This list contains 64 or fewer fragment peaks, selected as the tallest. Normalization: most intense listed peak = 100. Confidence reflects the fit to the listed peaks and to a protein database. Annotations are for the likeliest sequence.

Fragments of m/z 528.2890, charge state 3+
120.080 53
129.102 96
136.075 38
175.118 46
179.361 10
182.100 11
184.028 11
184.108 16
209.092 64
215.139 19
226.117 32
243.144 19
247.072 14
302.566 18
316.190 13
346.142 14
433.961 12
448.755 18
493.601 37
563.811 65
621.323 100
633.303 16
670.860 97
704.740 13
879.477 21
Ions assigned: 621.32 is y10^2; 670.86 is y11^2; 563.81 is y9^2; 120.08 is imm. F; 175.12 is y1; 226.12 is b2-17; 879.48 is y7-17; 243.14 is b2; 448.76 is y7^2; 346.14 is int. VDM; 247.07 is int. DM
Matches:
- NKVDMVFASFIRR: probable, 90%
Mods: none
Molecular formula: C71H115N21O18S
Calculated mass: 1581.8450 Da
Matched intensity: 56%
Bond coverage: 5 of 12
Organism: Aspergillus brasiliensis
Observed mass: 1581.845 Da
Order not fixed by the main ion series: N1-K2, M5-V6, F7-R12

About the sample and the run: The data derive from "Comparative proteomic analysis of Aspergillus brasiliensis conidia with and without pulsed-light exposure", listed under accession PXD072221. The biological material was derived from Aspergillus brasiliensis CBS 101740. The protease used was trypsin. Data were collected on Q Exactive HF.